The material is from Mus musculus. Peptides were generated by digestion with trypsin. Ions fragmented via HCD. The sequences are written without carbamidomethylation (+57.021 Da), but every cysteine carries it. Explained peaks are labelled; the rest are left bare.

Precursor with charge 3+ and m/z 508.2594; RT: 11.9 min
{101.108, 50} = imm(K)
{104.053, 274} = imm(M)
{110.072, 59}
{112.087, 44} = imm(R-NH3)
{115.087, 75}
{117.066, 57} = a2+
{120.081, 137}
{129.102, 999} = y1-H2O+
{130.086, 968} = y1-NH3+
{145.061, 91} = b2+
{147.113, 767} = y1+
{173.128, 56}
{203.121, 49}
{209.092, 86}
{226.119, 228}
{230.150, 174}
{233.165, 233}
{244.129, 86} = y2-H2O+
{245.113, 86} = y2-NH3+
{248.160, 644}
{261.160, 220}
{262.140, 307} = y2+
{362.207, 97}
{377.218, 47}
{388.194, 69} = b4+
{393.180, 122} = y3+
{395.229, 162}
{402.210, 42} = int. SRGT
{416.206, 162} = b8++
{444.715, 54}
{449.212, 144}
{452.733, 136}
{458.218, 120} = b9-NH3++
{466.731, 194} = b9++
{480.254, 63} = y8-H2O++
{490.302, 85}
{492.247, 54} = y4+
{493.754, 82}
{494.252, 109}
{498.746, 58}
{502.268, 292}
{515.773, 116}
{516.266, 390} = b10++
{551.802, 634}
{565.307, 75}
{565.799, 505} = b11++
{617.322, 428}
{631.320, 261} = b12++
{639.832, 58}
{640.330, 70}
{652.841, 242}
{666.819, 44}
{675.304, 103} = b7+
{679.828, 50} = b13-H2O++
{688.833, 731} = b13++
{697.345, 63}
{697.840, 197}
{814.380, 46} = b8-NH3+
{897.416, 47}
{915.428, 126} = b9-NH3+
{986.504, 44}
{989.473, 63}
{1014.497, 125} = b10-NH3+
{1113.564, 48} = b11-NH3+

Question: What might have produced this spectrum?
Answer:
  SGSRGTERTVVMDK: high

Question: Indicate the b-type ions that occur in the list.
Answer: b2, b4, b7, b8, b9, b10, b11, b12 and b13.

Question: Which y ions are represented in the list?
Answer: y1, y2, y3 and y4.